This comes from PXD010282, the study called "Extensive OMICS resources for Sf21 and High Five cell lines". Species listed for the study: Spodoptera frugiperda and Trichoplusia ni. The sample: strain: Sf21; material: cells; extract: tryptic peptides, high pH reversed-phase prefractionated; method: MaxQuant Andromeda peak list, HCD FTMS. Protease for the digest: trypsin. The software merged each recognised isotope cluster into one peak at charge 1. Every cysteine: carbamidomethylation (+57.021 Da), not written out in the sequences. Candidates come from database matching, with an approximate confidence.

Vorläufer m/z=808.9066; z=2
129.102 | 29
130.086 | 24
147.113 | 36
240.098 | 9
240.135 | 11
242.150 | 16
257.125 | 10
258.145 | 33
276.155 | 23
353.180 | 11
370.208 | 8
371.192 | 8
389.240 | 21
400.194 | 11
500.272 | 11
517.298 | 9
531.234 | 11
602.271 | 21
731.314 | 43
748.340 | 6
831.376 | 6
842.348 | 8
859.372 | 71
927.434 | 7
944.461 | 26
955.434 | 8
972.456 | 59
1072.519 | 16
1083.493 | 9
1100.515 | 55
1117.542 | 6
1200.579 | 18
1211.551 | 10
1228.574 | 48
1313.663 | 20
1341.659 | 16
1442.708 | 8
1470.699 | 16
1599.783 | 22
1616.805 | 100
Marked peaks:
129.102 → y1-H2O
130.086 → y1-NH3
147.113 → y1
242.150 → int(QL)
257.125 → int(QQ)
258.145 → y2-H2O
276.155 → y2
353.180 → int(EQL-H2O)
370.208 → int(QLQ)
371.192 → int(EQL)
389.240 → y3
400.194 → b3
500.272 → y4-NH3
517.298 → y4
531.234 → b4
602.271 → b5
731.314 → b6
831.376 → a7
842.348 → b7-NH3
859.372 → b7
944.461 → a8
955.434 → b8-NH3
972.456 → b8
1072.519 → a9
1083.493 → b9-NH3
1100.515 → b9
1200.579 → a10
1211.551 → b10-NH3
1228.574 → b10
1313.663 → a11
1341.659 → b11
1442.708 → a12
1470.699 → b12
1616.805 → parent
Candidate peptides:
#1 RNEMAEQLQQLEK: 0.99
Monoisotopic mass: 1615.7988 Da
Precursor error: -0.1 ppm
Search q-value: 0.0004
Measured neutral mass: 1615.799 Da
Residues the ladder does not order: R1-E3